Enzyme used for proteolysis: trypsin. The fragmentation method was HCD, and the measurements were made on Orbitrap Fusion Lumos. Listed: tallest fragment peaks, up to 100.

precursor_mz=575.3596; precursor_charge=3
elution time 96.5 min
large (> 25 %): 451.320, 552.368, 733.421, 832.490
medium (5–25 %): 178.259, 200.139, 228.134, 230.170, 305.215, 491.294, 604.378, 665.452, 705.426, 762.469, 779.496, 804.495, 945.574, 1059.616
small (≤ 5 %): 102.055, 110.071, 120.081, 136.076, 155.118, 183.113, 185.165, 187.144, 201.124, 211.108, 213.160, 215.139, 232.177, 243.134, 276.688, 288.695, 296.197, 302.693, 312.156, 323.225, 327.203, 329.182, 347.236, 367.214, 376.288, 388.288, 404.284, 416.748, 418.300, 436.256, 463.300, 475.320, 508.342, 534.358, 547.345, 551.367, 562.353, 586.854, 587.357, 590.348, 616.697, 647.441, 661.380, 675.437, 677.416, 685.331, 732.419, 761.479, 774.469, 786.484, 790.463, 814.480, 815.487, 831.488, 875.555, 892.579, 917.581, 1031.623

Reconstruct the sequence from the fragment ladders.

The precursor is at m/z 575.3596, its charge is 3+, and its neutral mass is 1723.057 Da.

In the y series, reading runs from the C-terminus and begins at water plus a proton (19.018):
y1 451.320: +432.302 = K(+304.21)
y2 552.368: +101.048 = T
y3 665.452: +113.084 = L/I
y4 779.496: +114.044 = N
y5 892.579: +113.083 = L/I
Gap between the last y ion and the whole peptide (MH+): 831.49 = an unresolved gap

From a start of one proton (1.007), the b ions read from the N-terminal end:
b1 491.294: +490.287 = W with the terminal +304.21
b2 604.378: +113.084 = L/I
b3 733.421: +129.043 = E
b4 832.490: +99.069 = V
b5 945.574: +113.084 = L/I
b6 1059.616: +114.042 = N
From the end of the b ladder to the whole peptide (MH+, less water): 646.44 = an unresolved gap

[+304.2071]-WLEVINITK[+304.2071], calculated mass 1723.053 Da, is the peptide that was matched. The ladders do not distinguish L from I.

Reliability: almost certain
Marked peaks: imm. E 102.055, internal VI-CO 185.165, internal IT-CO 187.144, internal IN-CO 200.139, internal VI 213.160, internal IT 215.139, internal IN 228.134, internal LE 243.134, y2(2+) 276.688, whole tag 305.215, internal VIN 327.203, internal NIT 329.182, y1 451.320, a1 463.300, b1 491.294, y2-H2O 534.358, y2 552.368, b2 604.378, y3-H2O 647.441, y3 665.452, a3 705.426, b3 733.421, y4-H2O 761.479, y4-NH3 762.469, y4 779.496, a4 804.495, b4-H2O 814.480, b4-H2O+i 815.487, b4 832.490, y5-NH3 875.555, y5 892.579, a5 917.581, b5 945.574, a6 1031.623, b6 1059.616